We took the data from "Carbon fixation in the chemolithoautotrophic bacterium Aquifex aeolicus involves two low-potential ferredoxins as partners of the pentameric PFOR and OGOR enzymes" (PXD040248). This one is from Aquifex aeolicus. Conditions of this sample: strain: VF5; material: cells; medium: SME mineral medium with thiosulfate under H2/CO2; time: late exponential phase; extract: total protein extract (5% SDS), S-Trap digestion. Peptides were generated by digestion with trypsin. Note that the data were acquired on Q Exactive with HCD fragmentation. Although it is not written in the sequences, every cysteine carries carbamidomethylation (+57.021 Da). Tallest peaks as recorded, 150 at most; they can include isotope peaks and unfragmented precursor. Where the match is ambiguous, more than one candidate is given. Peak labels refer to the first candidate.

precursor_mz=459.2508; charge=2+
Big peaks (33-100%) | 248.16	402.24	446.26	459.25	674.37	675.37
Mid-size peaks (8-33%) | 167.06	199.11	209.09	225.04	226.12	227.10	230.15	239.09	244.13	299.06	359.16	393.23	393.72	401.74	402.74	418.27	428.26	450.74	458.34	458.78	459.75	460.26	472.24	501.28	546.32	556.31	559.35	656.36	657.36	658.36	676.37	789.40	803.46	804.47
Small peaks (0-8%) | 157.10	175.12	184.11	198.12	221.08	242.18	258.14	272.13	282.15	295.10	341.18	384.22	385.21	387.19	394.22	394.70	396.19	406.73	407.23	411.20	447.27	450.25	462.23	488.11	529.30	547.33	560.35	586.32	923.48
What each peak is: 226.12 -> b2-18 | 227.10 -> b2-17 | 230.15 -> y2-18 | 244.13 -> b2 | 248.16 -> y2 | 359.16 -> b3 | 393.23 -> y7-17^2 | 401.74 -> y7^2 | 428.26 -> y4-18 | 446.26 -> y4 | 447.27 -> y4 13C | 450.74 -> precursor-17^2 | 459.25 -> precursor^2 | 459.75 -> precursor^2 13C | 460.26 -> precursor^2 13C2 | 472.24 -> b4 | 559.35 -> y5 | 560.35 -> y5 13C | 656.36 -> y6-18 | 674.37 -> y6
Ranking: {"DKDLPTTK": "99%"}
Mods: none
Calculated mass: 916.4866 Da
Precursor error: +0.5 ppm
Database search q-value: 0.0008
Source protein: Sulfurtransferase (rhdA2, O67668)
Residues: 134-141
Species: Aquifex aeolicus
Stretches of unproven order: P5-T6, T7-K8
Probably co-isolated: IKEQGITK [z=2] - 242.18 -> b2 | 418.27 -> y4 | 546.32 -> y5 | 556.31 -> b5 | 675.37 -> y6 | 803.46 -> y7